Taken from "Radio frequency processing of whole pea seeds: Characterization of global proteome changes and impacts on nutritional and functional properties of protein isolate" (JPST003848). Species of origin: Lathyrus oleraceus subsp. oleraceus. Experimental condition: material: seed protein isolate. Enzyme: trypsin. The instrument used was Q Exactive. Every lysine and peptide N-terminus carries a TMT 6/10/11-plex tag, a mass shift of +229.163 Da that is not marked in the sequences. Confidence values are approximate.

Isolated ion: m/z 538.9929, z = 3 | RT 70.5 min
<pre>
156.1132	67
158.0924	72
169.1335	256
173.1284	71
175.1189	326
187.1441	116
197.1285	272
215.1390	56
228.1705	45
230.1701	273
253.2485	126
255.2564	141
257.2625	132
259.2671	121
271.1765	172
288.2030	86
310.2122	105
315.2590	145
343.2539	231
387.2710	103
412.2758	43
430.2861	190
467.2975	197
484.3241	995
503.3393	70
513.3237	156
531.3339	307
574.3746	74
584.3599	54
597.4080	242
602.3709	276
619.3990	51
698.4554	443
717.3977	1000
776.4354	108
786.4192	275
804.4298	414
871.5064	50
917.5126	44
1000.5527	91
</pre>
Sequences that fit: {"ISTAN[Deamidated]SLTLPVLR": "confident"}
Chemical formula: C69[13C]4H128N17[15N]O22
Monoisotopic mass: 1613.9555 Da
Explained intensity: 90%
Bonds covered: 12 of 12
Stretches of unproven order: none
Fragment matches: 158.0924 = y1-NH3 | 169.1335 = PV-CO internal | 175.1189 = y1 | 187.1441 = LT-CO internal | 197.1285 = PV internal | 215.1390 = LT internal | 230.1701 = intact tag | 271.1765 = y2-NH3 | 288.2030 = y2 | 310.2122 = LPV internal | 315.2590 = a1 | 343.2539 = b1 | 387.2710 = y3 | 412.2758 = b2-H2O | 430.2861 = b2 | 467.2975 = y4-NH3 | 484.3241 = y4 | 503.3393 = a3 | 513.3237 = b3-H2O | 531.3339 = b3 | 574.3746 = a4 | 584.3599 = b4-H2O | 597.4080 = y5 | 602.3709 = b4 | 698.4554 = y6 | 717.3977 = b5 | 776.4354 = a6 | 786.4192 = b6-H2O | 804.4298 = b6 | 917.5126 = b7 | 1000.5527 = b8-H2O